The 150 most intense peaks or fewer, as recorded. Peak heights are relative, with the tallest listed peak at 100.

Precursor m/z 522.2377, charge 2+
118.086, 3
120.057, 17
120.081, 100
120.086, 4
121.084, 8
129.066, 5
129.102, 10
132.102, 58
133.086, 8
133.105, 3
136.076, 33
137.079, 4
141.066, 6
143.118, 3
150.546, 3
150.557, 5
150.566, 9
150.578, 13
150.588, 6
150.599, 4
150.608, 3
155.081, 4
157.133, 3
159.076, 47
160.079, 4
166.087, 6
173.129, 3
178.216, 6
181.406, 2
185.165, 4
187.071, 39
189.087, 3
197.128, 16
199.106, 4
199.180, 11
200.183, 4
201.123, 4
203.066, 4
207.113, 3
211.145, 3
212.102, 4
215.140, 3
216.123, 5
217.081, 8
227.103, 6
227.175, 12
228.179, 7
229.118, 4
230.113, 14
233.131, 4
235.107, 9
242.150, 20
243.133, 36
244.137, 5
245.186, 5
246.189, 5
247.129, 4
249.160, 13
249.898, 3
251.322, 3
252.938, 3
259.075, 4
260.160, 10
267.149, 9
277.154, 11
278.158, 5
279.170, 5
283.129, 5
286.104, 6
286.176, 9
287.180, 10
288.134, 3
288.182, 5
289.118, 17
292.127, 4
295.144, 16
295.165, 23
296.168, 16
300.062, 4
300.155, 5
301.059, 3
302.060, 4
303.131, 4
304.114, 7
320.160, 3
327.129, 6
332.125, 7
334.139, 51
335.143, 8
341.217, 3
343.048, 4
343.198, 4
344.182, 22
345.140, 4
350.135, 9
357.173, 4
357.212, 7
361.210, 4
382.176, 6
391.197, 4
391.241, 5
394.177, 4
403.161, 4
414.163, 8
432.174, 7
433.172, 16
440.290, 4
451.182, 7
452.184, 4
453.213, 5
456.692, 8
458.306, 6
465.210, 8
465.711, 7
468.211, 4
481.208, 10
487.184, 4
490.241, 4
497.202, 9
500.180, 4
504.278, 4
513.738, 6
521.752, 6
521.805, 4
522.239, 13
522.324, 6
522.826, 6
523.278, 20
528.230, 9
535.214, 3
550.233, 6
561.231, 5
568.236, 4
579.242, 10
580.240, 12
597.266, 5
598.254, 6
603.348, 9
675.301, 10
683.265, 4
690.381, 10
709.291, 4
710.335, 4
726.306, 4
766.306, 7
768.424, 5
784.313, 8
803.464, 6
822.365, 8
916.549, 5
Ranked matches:
#1 DAFFSDTQI [99%]
PTMs: none
Chemical formula: C47H66N10O17
Share of listed intensity explained: 42%
Precursor neutral mass: 1042.461 Da
Order not shown by the fragments: D1-A2
Ion assignments: 120.081 (Imm-F); 121.084 (Imm-F M+1); 132.102 (y1); 133.105 (y1 M+1); 159.076 (a2); 160.079 (a2 M+1); 187.071 (b2); 242.150 (y2-H2O); 243.133 (y2-NH3); 244.137 (y2-NH3 M+1); 260.160 (y2); 286.104 (internal SDT-H2O); 304.114 (internal SDT); 327.129 (internal DTQ-H2O); 332.125 (internal FSD-H2O); 334.139 (b3); 335.143 (b3 M+1); 343.198 (y3-H2O); 344.182 (y3-NH3); 345.140 (internal DTQ); 350.135 (internal FSD); 361.210 (y3); 382.176 (internal FFS); 432.174 (internal SDTQ); 451.182 (internal FSDT); 452.184 (internal FSDT M+1); 453.213 (a4); 481.208 (b4); 497.202 (internal FFSD); 522.239 (p^2); 550.233 (b5-H2O); 568.236 (b5); 683.265 (b6); 710.335 (y6); 766.306 (b7-H2O); 784.313 (b7)

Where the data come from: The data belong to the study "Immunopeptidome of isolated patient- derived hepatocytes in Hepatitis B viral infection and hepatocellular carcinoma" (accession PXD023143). Origin (species): Homo sapiens. The study maps HLA class I peptides presented by primary hepatocytes isolated from liver tissue of patients with HBV infection and/or hepatocellular carcinoma, to find HBV-derived and tumour-associated antigen peptides for immunotherapy. Hepatocytes from tumour-free and tumour tissues were isolated without perfusion, HLA-I complexes were immunoprecipitated, and the eluted peptides were identified by LC-MS/MS. Sample details: extract: HLA-I bound peptides (immunoprecipitation). The experiment did not involve protease digestion of the sample. Setup: Orbitrap Fusion Lumos, HCD.